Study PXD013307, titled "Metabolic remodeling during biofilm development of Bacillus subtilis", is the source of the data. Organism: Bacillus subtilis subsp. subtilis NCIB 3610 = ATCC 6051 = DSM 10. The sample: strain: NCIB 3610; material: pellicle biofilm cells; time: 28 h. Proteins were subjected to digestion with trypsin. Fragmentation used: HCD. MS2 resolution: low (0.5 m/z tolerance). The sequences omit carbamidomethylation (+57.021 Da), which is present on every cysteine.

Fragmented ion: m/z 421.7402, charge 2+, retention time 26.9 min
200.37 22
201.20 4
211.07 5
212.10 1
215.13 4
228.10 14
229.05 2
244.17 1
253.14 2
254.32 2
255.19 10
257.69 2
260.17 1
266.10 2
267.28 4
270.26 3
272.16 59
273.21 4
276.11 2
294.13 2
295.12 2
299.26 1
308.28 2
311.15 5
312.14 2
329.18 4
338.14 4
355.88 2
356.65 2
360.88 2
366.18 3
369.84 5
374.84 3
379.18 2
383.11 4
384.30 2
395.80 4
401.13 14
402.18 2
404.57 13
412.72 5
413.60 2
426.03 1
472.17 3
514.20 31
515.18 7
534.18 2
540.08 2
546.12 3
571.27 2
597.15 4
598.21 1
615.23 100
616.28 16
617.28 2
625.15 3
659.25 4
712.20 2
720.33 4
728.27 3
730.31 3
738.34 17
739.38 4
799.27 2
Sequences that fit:
1) NLTIEPR - 99%
Mods: none
Molecular formula: C36H63N11O12
Mass error: +0.1 ppm
Bond coverage: 4 of 6
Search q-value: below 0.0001
From protein: Penicillin V acylase (yxeI, P54948)
Protein positions: 152-158
Neutral mass: 841.466 Da
Residues whose order the peaks leave open: N1-L2, P6-R7
Marked peaks:
- 272.16: y2
- 401.13: y3
- 514.20: y4
- 615.23: y5
- 228.10: b2
- 329.18: b3
- 571.27: b5
- 255.19: y2-NH3
- 383.11: y3-H2O
- 211.07: b2-NH3
- 311.15: b3-H2O
- 412.72: parent-H2O++
- 402.18: y3 M+1
- 515.18: y4 M+1
- 616.28: y5 M+1